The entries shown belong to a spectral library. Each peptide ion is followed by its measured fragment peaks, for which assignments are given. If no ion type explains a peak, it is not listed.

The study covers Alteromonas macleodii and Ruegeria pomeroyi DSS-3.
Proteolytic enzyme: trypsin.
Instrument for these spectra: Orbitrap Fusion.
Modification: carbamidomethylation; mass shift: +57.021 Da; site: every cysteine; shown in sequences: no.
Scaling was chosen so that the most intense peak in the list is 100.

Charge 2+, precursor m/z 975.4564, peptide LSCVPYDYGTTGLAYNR
pico 175.119 intens. 12 y1,
pico 201.124 intens. 11 b2,
pico 343.143 intens. 38 b3-H2O,
pico 361.153 intens. 16 b3,
pico 376.151 intens. 9 internal PYD,
pico 452.225 intens. 6 y3,
pico 693.371 intens. 6 y6,
pico 745.843 intens. 3 y13++,
pico 794.422 intens. 3 y7,
pico 952.485 intens. 15 y9,
pico 966.948 intens. 3 parent-NH3++,
pico 1115.551 intens. 19 y10,
pico 1230.578 intens. 16 y11,
pico 1473.681 intens. 8 y13-NH3,
pico 1490.689 intens. 100 y13
Match confidence: almost certain